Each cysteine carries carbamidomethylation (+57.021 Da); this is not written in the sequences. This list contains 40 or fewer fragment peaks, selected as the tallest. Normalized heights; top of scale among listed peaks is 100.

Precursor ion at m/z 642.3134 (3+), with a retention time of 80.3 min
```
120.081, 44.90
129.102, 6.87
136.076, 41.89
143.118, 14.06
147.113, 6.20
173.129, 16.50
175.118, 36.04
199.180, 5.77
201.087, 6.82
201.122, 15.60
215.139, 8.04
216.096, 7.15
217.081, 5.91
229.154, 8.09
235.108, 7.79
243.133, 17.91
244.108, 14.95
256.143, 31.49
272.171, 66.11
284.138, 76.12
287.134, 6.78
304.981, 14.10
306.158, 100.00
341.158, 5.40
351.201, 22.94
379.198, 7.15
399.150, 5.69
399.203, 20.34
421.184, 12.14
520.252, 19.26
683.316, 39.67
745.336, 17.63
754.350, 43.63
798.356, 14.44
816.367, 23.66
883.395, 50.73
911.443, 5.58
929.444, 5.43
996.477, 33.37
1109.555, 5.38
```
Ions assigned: 175.118: y1 | 306.158: y2 | 421.184: y3 | 520.252: y4 | 683.316: y5 | 754.350: y6 | 883.395: y7 | 996.477: y8 | 1109.555: y9 | 201.122: b2 | 745.336: b7 | 816.367: b8 | 929.444: b9 | 798.356: b8-H2O | 911.443: b9-H2O | 173.129: a2 | 201.087: int EA | 215.139: int IE-CO | 216.096: int SQ | 217.081: int SE | 235.108: int AY | 243.133: int IE | 287.134: int ASQ | 136.076: imm. Y
Peptide call: LSEEASQALIEAYVN[+0.9840]MR
Certainty: 99%
Could also be: nothing close
Mods: deamidation on N15
Error: -3.3 ppm
Intensity explained: 61%
Cleavages seen: 11 of 16
From protein: DNA replication licensing factor MCM4 (Mcm4, P49717)
Location: 701-717
Species: Mus musculus
Measured neutral mass: 1923.918 Da

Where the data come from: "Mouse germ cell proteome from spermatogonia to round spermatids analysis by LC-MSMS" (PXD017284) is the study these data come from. Sample source (organism): Mus musculus. Conditions of this sample: material: male germ cells; fraction: fraction 2. Protease: trypsin. Mass spectrometer Q Exactive HF, fragmentation HCD.